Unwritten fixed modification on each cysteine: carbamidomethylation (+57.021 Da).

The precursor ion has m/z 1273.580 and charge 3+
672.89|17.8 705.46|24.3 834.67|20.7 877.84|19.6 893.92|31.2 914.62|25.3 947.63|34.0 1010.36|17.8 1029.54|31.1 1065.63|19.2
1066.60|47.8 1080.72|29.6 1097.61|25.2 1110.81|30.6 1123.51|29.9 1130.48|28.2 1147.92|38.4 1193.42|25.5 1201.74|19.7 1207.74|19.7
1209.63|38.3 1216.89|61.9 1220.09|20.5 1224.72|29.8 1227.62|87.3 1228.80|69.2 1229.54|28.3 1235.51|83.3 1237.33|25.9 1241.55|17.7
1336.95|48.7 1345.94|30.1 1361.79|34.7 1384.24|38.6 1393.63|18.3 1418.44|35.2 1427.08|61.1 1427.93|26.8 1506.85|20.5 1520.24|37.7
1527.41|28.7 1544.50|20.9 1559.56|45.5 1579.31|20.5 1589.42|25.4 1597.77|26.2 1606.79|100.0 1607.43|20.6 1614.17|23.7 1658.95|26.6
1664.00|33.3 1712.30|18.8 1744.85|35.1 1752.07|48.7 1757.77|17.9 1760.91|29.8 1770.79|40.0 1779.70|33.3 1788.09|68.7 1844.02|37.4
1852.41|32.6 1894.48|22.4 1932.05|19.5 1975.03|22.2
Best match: SIQYTDAGEYVCTASNTIGQDSQSMYLEVQYAPK as its M+1 isotope, very likely, 85%
Modifications: only the fixed ones | Formula: C164H249N41O60S2 | Theoretical neutral mass: 3816.7135 Da | Neutral mass: 3817.718 Da (M+1 peak) | Residues the ladder does not order: S1-Y4, T5-A7, G8-Y10, C12-A14, S15-N16, T17-I18, G19-Q20, D21-S24, Q30-A32, P33-K34
Interpreted peaks:
m/z 705.46: y6
m/z 834.67: y7
m/z 947.63: y8
m/z 1110.81: y9
m/z 1241.55: y10
m/z 1658.95: y14
m/z 1844.02: y16
m/z 1029.54: y18 2+
m/z 1130.48: y20 2+
m/z 1345.94: y24 2+
m/z 1520.24: y27 2+
m/z 1664.00: y30 2+
m/z 1227.62: b11
m/z 1559.56: b14
m/z 1760.91: b16
m/z 1975.03: b18
m/z 1080.72: b20 2+
m/z 1606.79: b29 2+
m/z 1788.09: b32 2+
m/z 1224.72: y10-NH3
m/z 1209.63: b11-H2O
m/z 1597.77: b29-H2O 2+
m/z 1427.08: y25 2+ or b26-H2O 2+
m/z 1228.80: b11 iso1

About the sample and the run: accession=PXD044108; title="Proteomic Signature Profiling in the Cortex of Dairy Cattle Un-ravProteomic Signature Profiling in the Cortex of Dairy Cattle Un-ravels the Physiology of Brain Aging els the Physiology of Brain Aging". Biological source: Bos taurus. The sample: material: brain cortex; health: healthy; treatment: aged (16-24 years). Cleavage enzyme: trypsin. MS instrument: LTQ Orbitrap | fragmentation: CID. The fragment scans are low resolution (about ±0.5 m/z).